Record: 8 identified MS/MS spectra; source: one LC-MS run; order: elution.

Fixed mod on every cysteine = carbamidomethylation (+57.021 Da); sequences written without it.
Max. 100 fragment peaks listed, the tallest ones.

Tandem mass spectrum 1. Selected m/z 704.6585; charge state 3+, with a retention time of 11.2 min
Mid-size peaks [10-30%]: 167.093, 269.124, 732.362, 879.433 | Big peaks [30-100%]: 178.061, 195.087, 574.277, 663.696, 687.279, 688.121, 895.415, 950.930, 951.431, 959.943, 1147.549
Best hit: GHQGGTAQNNPGNFANDREK
Probability correct: 90%
Also possible: none close
Elemental formula: C85H130N32O32
Precursor error: +0.4 ppm
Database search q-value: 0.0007
Observed mass: 2110.954 Da
Residues whose order the peaks leave open: G1-H2, G4-N10, P11-N13, A15-K20
Assignments: 195.09 b2; 574.28 y10²⁺; 951.43 y18-NH3²⁺ 13C; 1147.55 y10; 895.42 y17²⁺; 950.93 y18-NH3²⁺; 167.09 a2; 732.36 y6; 269.12 int. NPG; 879.43 y7

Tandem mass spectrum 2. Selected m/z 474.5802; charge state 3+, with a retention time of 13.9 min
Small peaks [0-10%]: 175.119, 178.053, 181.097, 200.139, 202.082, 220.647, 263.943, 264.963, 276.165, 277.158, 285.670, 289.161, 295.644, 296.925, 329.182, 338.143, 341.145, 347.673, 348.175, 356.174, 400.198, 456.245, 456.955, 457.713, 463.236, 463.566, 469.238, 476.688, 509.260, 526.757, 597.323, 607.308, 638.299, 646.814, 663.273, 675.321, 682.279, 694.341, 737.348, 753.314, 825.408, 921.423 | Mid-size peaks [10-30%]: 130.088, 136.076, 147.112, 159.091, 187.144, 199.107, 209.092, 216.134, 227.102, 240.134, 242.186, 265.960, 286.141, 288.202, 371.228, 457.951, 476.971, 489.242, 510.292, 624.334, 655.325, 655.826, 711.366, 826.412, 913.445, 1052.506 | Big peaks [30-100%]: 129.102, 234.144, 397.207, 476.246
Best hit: LKEPENSNIYSK
Probability correct: 99%
Also possible: none close
Elemental formula: C62H100N16O22
Precursor error: -0.7 ppm
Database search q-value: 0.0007
Observed mass: 1420.719 Da
Residues whose order the peaks leave open: L1-K2, P4-E5
Assignments: 129.10 y1-H2O; 397.21 y3; 234.14 y2; 130.09 y1-NH3; 147.11 y1; 510.29 y4; 624.33 y5; 136.08 immonium Y; 242.19 b2; 711.37 b6; 371.23 b3; 199.11 y3²⁺; 216.13 y2-H2O; 825.41 y7; 347.67 b6-NH3²⁺; 607.31 y5-NH3; 341.15 int. PEN; 694.34 b6-NH3; 597.32 b5

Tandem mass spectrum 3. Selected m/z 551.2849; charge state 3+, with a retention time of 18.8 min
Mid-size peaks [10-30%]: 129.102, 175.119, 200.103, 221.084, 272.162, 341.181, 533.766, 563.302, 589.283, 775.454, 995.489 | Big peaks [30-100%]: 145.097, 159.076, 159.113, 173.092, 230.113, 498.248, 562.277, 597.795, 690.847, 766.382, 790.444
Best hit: TGLSVAGATQDSNKFR
Probability correct: 99%
Also possible: none close
Elemental formula: C69H114N22O25
Precursor error: +0.2 ppm
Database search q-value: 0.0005
Observed mass: 1650.833 Da
Residues whose order the peaks leave open: T1-G2, S4-V5, T9-Q10, D11-F15
Assignments: 597.80 y11²⁺; 562.28 y10²⁺; 159.08 b2; 690.85 y13²⁺; 173.09 int. AT; 230.11 int. TQ; 766.38 y6; 145.10 int. AT-CO; 498.25 y8²⁺; 995.49 y8; 589.28 y11-NH3²⁺; 272.16 b3; 175.12 y1; 200.10 int. AGA; 341.18 b4-H2O; 533.77 y9²⁺

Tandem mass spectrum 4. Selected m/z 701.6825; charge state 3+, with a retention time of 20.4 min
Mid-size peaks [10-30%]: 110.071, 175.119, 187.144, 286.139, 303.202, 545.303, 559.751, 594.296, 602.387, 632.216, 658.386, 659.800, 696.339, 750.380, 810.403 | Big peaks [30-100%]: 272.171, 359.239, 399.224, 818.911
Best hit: [Gln->pyro-Glu]-QNLQHQDRDAQQIADIAR
Probability correct: 90%
Also possible: none close
Elemental formula: C86H139N31O31
Precursor error: +0.2 ppm
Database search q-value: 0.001
Observed mass: 2102.026 Da
Residues whose order the peaks leave open: Q1-Q4, Q6-D9, A10-Q12, A14-D15, I16-A17
Assignments: 818.91 y14²⁺; 359.24 y3; 750.38 y13²⁺; 559.75 b9²⁺; 545.30 y5; 175.12 y1; 810.40 y14-NH3²⁺; 658.39 y6; 110.07 immonium H

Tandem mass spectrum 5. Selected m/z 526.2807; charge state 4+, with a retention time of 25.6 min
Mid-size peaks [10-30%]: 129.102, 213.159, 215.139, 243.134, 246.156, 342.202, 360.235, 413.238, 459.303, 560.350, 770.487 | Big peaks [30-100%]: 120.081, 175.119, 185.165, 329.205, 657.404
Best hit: INDAEWNKDVFLPTVGKR
Probability correct: 90%
Also possible: none close
Elemental formula: C95H148N26O28
Precursor error: -0.9 ppm
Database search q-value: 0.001
Observed mass: 2101.094 Da
Residues whose order the peaks leave open: I1-F11, G16-K17
Assignments: 657.40 y6; 120.08 immonium F; 329.21 y6²⁺; 175.12 y1; 360.24 y3; 459.30 y4; 560.35 y5; 770.49 y7

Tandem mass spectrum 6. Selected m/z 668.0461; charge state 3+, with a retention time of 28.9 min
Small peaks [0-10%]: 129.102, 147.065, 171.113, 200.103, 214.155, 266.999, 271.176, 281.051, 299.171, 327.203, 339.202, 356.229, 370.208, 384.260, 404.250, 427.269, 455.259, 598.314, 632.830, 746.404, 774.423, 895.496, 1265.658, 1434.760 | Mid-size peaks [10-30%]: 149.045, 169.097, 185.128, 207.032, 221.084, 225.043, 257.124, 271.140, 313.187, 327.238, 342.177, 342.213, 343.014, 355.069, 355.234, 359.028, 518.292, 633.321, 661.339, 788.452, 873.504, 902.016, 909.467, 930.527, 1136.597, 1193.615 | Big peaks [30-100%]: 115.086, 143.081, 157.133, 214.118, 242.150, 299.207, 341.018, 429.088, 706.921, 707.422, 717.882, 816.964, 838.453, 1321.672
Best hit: AAGGIGYPLVVRPSYVLGGR
Probability correct: 90%
Also possible: none close
Elemental formula: C92H148N26O24
Precursor error: +0.2 ppm
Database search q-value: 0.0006
Observed mass: 2001.116 Da
Residues whose order the peaks leave open: P8-R20
Assignments: 143.08 b2; 816.96 y15²⁺; 707.42 y13²⁺ 13C; 115.09 a2; 706.92 y13²⁺; 930.53 y18²⁺; 257.12 b4; 788.45 y14²⁺; 873.50 y16²⁺; 902.02 y17²⁺; 342.21 a5; 370.21 b5; 327.20 int. VLGG; 299.17 int. AGGI; 200.10 b3

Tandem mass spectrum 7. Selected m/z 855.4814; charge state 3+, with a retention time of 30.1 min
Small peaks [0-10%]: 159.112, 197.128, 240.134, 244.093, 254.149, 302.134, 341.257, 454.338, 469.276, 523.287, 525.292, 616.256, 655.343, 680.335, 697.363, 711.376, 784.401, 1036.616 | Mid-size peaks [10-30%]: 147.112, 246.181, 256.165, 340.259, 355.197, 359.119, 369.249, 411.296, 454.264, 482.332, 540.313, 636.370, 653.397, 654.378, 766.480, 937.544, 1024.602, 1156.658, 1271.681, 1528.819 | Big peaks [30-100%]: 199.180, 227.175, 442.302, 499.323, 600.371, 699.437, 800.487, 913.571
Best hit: IILAAGNINGVASVDDQITVTGPVVK
Probability correct: 99%
Also possible: none close
Elemental formula: C113H194N30O37
Precursor error: +0.1 ppm
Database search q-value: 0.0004
Observed mass: 2563.422 Da
Residues whose order the peaks leave open: G6-N7, N9-G10, A12-V14, D16-Q17, P23-V24
Assignments: 800.49 y8; 600.37 y6; 227.18 b2; 199.18 a2; 499.32 y5; 913.57 y9; 442.30 y4; 699.44 y7; 369.25 int. ILAA; 1271.68 y12; 246.18 y2; 340.26 b3; 1156.66 y11; 653.40 b7; 359.12 int. DDQ; 147.11 y1; 766.48 b8; 636.37 b7-NH3; 482.33 b5; 355.20 int. VTGP; 1528.82 y15; 411.30 b4; 937.54 b10; 256.17 int. LAA; 1024.60 y10-NH3; 454.34 a5; 254.15 int. GPV; 197.13 int. PV; 302.13 int. SVD; 244.09 int. DQ; 1036.62 b11

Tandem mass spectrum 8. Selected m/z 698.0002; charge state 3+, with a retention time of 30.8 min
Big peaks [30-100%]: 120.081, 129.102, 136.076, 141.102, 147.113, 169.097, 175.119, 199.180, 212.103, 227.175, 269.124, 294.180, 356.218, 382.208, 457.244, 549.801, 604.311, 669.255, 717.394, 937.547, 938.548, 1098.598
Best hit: M[Oxidation]KDYDPNNPGNILFYFK
Probability correct: 90%
Also possible: none close
Elemental formula: C97H138N22O28S
Precursor error: +0.8 ppm
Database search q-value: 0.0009
Observed mass: 2090.979 Da
Residues whose order the peaks leave open: M1-D5, P6-N8, P9-I12
Assignments: 669.26 b5; 1098.60 y9; 120.08 immonium F; 147.11 y1; 129.10 y1-H2O; 136.08 immonium Y; 604.31 y4; 212.10 int. PN; 227.18 int. IL; 717.39 y5; 199.18 int. IL-CO; 457.24 y3; 549.80 y9²⁺; 294.18 y2; 269.12 int. NPG; 382.21 int. PGNI

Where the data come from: Metaproteomic analysis of biological traces recovered from historical garments to identify proteins from humans, microbes and other organisms. Thirteen textile samples were analysed. The sample: material: biological traces on historical clothing; extract: SDS-PAGE single band, trypsin digest. Digested with trypsin. Acquisition instrument: Orbitrap Astral.